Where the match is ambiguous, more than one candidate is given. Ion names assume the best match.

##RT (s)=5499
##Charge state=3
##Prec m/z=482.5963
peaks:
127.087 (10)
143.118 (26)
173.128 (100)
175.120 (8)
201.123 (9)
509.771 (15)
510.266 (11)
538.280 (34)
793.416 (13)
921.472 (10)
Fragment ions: 173.128 (a2), 538.280 (y9++), 509.771 (y8++), 793.416 (y6), 921.472 (y7), 201.123 (b2), 175.120 (y1)
ID: SLGLGPQFDEVKR 99%
Chemical formula: C64H104N18O20 | Calculated mass: 1444.7674 Da | Matched intensity: 80% | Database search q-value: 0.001 | Protein match: Pyruvate carboxylase 1 (pyc-1, O17732) | Residues: 876-888 | Taxon: Caenorhabditis elegans | Peptide ends: one end was not made by the enzyme | Residues whose order the peaks leave open: S1-L2, G3-L4, F8-K12

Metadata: Sample from Caenorhabditis elegans. The enzyme used for digestion was trypsin. Setup: Q Exactive HF, HCD.